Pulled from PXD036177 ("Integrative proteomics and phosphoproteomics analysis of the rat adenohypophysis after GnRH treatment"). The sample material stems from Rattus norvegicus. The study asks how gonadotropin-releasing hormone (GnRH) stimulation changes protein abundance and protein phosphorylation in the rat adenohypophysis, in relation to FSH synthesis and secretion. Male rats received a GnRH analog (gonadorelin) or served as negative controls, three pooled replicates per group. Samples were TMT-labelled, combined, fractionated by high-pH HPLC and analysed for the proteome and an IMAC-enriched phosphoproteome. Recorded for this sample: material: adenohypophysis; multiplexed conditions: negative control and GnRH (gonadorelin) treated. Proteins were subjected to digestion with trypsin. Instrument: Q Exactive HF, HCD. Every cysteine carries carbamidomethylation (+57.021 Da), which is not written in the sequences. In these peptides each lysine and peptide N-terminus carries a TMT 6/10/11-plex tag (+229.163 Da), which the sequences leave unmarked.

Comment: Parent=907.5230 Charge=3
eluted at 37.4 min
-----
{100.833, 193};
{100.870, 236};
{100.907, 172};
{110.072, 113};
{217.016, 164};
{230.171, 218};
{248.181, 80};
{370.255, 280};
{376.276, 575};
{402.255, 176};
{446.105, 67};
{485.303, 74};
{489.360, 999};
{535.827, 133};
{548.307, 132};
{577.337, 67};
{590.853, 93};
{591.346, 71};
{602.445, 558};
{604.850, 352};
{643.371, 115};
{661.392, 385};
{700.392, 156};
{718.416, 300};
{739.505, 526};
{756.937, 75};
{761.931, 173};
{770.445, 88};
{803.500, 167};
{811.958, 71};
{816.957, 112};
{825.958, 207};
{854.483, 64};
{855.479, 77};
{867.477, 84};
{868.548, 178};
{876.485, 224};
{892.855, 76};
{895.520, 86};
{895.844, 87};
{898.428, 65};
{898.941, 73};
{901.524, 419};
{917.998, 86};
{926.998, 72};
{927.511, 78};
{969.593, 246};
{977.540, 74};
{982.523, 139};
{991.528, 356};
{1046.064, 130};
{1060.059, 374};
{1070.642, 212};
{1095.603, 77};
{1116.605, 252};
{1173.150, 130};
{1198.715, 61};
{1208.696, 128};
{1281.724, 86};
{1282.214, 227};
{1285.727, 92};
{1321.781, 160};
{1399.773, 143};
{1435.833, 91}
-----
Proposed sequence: TKDEYLINSQTTEHIIK, 99%
Molecular formula: C113[13C]12H205N26[15N]3O37; Precursor error: +3.9 ppm; Intensity explained: 81%; Precursor neutral mass: 2719.547 Da; Residues whose order the peaks leave open: T1-D3, E4-Y5
Fragment matches:
110.072	immonium H
230.171	intact tag
370.255	y4++
376.276	y1
402.255	b3++
485.303	y6++
489.360	y2
535.827	y7++
548.307	b5++
590.853	y8-H2O++
591.346	y8-NH3++
602.445	y3
604.850	b6++
643.371	y9++
661.392	b7++
700.392	y10++
718.416	b8++
739.505	y4
756.937	y11++
761.931	b9++
803.500	b3
816.957	b10-H2O++
825.958	b10++
867.477	b11-H2O++
868.548	y5
876.485	b11++
901.524	precursor-H2O+++
917.998	b12-H2O++
926.998	b12++
969.593	y6
982.523	b13-H2O++
991.528	b13++
1060.059	b14++
1070.642	y7
1095.603	b5
1116.605	b15++
1173.150	b16++
1198.715	y8
1208.696	b6
1285.727	y9
1321.781	b7
1399.773	y10
1435.833	b8